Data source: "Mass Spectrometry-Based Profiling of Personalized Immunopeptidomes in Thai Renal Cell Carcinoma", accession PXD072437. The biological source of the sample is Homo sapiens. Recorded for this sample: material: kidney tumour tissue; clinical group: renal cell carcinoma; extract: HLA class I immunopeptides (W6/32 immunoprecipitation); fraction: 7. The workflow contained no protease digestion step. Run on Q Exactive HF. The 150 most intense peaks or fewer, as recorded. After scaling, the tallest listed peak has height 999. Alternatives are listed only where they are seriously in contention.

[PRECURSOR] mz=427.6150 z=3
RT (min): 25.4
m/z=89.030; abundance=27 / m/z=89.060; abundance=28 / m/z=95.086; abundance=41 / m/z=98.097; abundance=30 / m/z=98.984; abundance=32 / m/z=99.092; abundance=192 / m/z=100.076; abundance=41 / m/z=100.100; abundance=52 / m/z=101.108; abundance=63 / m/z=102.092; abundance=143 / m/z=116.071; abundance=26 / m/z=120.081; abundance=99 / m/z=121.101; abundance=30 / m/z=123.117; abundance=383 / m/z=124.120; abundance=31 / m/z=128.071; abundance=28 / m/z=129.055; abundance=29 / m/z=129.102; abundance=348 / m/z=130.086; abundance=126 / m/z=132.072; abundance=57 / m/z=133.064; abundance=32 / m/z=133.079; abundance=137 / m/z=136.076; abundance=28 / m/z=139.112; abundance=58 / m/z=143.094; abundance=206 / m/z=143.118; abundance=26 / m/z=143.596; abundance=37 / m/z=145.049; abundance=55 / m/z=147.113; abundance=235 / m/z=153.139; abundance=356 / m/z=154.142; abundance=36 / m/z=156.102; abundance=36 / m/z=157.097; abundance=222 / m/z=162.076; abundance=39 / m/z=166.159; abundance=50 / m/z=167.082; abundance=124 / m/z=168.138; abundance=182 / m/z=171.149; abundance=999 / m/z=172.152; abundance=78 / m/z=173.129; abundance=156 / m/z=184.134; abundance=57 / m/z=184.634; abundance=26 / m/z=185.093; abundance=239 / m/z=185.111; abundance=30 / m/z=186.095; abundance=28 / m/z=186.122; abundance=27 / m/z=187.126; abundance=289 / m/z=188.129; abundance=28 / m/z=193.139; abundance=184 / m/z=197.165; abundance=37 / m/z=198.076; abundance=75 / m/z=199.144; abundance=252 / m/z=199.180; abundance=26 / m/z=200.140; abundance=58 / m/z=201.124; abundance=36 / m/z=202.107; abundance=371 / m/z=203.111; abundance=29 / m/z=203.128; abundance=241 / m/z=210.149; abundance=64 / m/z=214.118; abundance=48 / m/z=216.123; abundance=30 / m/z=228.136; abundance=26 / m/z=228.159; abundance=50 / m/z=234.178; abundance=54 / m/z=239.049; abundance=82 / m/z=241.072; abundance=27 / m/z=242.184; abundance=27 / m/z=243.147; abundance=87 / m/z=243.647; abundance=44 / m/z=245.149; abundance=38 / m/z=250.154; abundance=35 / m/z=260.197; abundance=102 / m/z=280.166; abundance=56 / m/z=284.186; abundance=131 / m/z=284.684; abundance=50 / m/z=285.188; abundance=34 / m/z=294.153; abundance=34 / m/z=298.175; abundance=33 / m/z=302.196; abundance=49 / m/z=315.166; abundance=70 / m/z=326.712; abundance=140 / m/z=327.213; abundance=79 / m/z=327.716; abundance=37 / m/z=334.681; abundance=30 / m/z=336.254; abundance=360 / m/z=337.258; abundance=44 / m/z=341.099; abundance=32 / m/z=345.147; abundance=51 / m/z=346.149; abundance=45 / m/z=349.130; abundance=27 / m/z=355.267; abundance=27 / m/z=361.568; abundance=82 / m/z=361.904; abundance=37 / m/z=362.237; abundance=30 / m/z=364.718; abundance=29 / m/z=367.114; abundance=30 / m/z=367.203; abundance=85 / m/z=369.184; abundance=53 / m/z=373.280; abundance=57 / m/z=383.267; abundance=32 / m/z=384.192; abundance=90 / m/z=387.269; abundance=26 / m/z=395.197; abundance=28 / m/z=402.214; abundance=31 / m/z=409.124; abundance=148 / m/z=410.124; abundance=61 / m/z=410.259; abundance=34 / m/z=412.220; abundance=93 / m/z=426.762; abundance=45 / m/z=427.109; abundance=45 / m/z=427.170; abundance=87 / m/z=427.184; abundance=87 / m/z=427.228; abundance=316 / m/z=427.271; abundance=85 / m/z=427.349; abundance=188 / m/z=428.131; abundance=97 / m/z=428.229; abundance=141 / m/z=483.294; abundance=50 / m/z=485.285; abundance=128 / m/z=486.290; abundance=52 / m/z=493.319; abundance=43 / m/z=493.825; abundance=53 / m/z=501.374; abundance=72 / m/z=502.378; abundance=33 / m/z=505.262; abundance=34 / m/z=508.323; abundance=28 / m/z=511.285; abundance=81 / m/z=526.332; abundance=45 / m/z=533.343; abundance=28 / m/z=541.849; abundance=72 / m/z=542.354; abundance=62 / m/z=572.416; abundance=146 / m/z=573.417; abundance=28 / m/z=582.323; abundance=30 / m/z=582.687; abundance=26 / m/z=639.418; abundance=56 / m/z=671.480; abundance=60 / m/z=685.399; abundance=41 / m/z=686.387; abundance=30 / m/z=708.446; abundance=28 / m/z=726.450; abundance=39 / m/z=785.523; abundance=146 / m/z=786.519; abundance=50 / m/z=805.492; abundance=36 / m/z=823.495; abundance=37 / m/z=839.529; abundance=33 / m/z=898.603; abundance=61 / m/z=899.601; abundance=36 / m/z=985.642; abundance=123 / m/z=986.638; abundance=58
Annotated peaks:
147.113	y1
260.197	y2
373.280	y3
501.374	y4
572.416	y5
671.480	y6
785.523	y7
898.603	y8
985.642	y9
493.319	y9^2
541.849	y10^2
361.568	y10^3
199.144	b2
129.102	y1-H2O
130.086	y1-NH3
242.184	y2-H2O
355.267	y3-H2O
533.343	y10-NH3^2
171.149	a2
280.166	int. PSL-H2O
298.175	int. PSL
315.166	int. SLN
412.220	int. PSLN
511.285	int. PSLNV
582.323	int. PSLNVA
101.108	imm K
172.152	a2 iso1
361.904	y10^3 iso1
362.237	y10^3 iso2
493.825	y9^2 iso1
502.378	y4 iso1
542.354	y10^2 iso1
573.417	y5 iso1
899.601	y8 iso1
986.638	y9 iso1
Peptide candidates:
1. VVPSLNVAKLLK [very strong]
PTMs: none | Formula: C60H109N15O15 | Bond coverage: 10 of 11 | Taxon: Homo sapiens